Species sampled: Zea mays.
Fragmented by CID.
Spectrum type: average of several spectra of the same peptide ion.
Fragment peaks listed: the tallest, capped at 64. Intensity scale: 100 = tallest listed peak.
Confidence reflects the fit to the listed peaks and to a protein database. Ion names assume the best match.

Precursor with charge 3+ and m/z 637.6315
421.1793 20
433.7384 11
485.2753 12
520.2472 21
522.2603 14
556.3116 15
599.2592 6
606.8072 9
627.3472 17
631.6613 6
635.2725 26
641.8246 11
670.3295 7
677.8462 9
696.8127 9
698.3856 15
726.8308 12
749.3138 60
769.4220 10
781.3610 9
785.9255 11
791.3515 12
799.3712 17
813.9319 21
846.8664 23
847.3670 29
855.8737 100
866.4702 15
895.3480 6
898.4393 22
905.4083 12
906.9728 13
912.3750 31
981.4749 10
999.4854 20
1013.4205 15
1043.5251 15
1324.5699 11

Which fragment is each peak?
y4 (421.1793), y5 +V (520.2472), y6 +D (635.2725), y7 +N (749.3138), y8 +Y (912.3750), y9 +T (1013.4205), y12 +PDV (1324.5699), y13^2 +K (726.8308), y14^2 +E (791.3515), y15^2 +E (855.8737), y16^2 +V (905.4083), b7 (799.3712), b8 +V (898.4393), b9 +T (999.4854), y8-NH3 (895.3480), y15-H2O^2 (846.8664), y15-NH3^2 (847.3670), b7-H2O (781.3610), b9-H2O (981.4749)

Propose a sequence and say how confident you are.
TVEEKPDVTYNDVGGC(+57.02)K
Confidence: 99%

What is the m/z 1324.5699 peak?
Ion: y12. m/z: 1324.5699. Corresponds to the last 12 residues (PDVTYNDVGGCK), charge 1+.